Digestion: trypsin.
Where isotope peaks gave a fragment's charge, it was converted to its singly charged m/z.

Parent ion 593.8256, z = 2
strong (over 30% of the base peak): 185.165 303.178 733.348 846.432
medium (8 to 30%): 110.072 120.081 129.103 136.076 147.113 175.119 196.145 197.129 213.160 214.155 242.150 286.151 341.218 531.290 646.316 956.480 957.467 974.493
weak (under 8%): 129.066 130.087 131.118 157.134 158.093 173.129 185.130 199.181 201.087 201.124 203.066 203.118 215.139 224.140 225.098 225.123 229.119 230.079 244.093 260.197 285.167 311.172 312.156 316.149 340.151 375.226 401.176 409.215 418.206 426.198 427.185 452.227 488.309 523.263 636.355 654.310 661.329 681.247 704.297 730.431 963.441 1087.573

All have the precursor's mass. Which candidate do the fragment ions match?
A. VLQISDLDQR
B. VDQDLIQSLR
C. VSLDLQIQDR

Answer: A
Ion types: b and y; matched: 11 for A, 2 for B and 4 for C.

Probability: 99%
Annotation: 303.18: y2, 185.17: a2, 733.35: y6, 846.43: y7, 531.29: y4, 213.16: b2, 175.12: y1, 242.15: LQ internal, 341.22: b3, 974.49: y8, 956.48: y8-H2O, 957.47: y8-NH3, 214.16: LQ-CO internal, 646.32: y5, 286.15: y2-NH3, 418.21: y3, 201.12: IS internal, 173.13: IS-CO internal, 158.09: y1-NH3, 229.12: DL internal, 203.07: SD internal, 285.17: y2-H2O, 316.15: ISD internal, 401.18: y3-NH3, 244.09: DQ internal, 1087.57: y9